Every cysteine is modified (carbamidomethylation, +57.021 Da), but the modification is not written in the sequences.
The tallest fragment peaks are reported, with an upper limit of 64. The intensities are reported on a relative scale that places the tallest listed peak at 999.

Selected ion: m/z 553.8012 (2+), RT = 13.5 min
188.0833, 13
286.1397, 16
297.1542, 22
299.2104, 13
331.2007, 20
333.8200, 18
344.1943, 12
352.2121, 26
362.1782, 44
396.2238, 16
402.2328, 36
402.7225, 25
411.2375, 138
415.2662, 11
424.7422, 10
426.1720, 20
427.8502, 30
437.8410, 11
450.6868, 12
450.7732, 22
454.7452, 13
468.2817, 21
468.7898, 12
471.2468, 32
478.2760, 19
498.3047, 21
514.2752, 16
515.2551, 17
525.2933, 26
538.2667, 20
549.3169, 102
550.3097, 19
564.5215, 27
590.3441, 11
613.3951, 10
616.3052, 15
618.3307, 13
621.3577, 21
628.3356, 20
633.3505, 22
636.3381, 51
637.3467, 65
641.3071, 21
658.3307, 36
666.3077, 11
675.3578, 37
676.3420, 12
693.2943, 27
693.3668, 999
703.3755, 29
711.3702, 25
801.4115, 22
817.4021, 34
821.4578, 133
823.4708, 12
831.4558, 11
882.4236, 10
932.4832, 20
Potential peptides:
  GDLKGSGIGFR: 99%
Modifications: none
Chemical formula: C48H79N15O15
Calculated monoisotopic mass: 1105.5880 Da
Error: -0.1 ppm
Intensity explained: 68%
Cleavages seen: 6 of 10
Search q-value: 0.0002
Neutral mass: 1105.588 Da
Order taken from the database: D2-L3, G7-F10
Peaks accounted for:
693.3668: y7
411.2375: y8 2+
821.4578: y8
549.3169: y5
636.3381: y6
362.1782: y3-NH3
675.3578: y7-H2O
402.2328: y8-H2O 2+
471.2468: b5
525.2933: y10 2+
402.7225: y8-NH3 2+
711.3702: b8-NH3
932.4832: b10
286.1397: b3
396.2238: b4-H2O
618.3307: y6-H2O
676.3420: y7-NH3

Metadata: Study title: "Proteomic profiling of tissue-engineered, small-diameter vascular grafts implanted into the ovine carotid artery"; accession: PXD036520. The origin of the sample is Ovis aries. The digestion used trypsin. Instrument used: timsTOF Pro.